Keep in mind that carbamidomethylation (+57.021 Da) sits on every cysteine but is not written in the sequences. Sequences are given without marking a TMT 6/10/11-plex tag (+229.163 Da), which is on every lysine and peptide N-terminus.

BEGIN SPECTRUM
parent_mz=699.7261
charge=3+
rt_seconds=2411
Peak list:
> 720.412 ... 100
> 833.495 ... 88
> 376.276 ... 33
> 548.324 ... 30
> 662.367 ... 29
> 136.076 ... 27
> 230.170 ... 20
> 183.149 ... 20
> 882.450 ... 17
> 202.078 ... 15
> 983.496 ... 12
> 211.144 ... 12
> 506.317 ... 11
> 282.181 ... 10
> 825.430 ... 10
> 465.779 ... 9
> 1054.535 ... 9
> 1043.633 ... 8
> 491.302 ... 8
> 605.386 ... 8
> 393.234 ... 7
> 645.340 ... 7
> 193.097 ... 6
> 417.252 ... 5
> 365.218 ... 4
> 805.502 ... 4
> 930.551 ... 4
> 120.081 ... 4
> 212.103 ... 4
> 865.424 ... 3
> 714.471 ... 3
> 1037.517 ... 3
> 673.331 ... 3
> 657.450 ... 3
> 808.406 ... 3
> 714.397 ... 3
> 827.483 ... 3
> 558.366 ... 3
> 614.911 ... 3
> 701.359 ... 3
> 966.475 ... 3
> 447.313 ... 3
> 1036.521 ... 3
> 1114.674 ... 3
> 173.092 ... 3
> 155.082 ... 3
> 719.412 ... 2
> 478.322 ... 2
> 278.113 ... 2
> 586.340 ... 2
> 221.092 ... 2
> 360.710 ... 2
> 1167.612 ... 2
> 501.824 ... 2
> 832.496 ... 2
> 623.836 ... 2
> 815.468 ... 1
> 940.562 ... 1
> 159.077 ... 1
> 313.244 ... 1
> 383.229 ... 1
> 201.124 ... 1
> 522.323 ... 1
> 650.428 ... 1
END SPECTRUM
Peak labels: 376.276 is y1 +K | 491.302 is y2 +D | 548.324 is y3 +G | 662.367 is y4 +N | 825.430 is y5 +Y | 882.450 is y6 +G | 983.496 is y7 +T | 1054.535 is y8 +A | 1167.612 is y9 +I | 393.234 is b1 +Y | 506.317 is b2 +I | 605.386 is b3 +V | 720.412 is b4 +D | 833.495 is b5 +I | 930.551 is b6 +P | 1043.633 is b7 +I | 1114.674 is b8 +A | 645.340 is y4-NH3 | 808.406 is y5-NH3 | 865.424 is y6-NH3 | 966.475 is y7-NH3 | 1036.521 is y8-H2O | 1037.517 is y8-NH3 | 623.836 is y10-H2O^2 | 478.322 is a2 | 805.502 is a5 | 155.082 is internal-AT-H2O | 159.077 is internal-TG | 173.092 is internal-AT | 183.149 is internal-IP-CO | 193.097 is internal-GY-CO | 211.144 is internal-IP | 221.092 is internal-GY | 278.113 is internal-YN | 282.181 is internal-PIA | 383.229 is internal-PIAT | 136.076 is Imm-Y | 230.170 is cleaved tag
Assignment: YIVDIPIATGYNGDK
Estimated probability: 99%
Competing matches: -
Modifications: only the fixed ones; Elemental formula: C91[13C]8H155N19[15N]2O28; Monoisotopic mass: 2096.1560 Da; Mass error: +0.2 ppm; Explained intensity: 86%; Cleavages seen: 14 of 14; From protein: T9SS type A sorting domain-containing protein (EU348_14810, A0A411DPX4); Position in protein: 110-124
Probably mixed in: EINQLISDQIGPIAK (3+, m/z 699.75): 447.313 is y2 | 586.340 is b3 | 657.450 is y4 | 714.397 is b4 | 714.471 is y5 | 827.483 is b5 | 940.562 is b6

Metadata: This sample is of Chryseobacterium sp. P567 origin. Sample conditions: strain: WX1; material: cells; time: 24 h; medium: doxycycline degradation medium. Protease used: trypsin. Spectra from Orbitrap Exploris 480, fragmentation method HCD.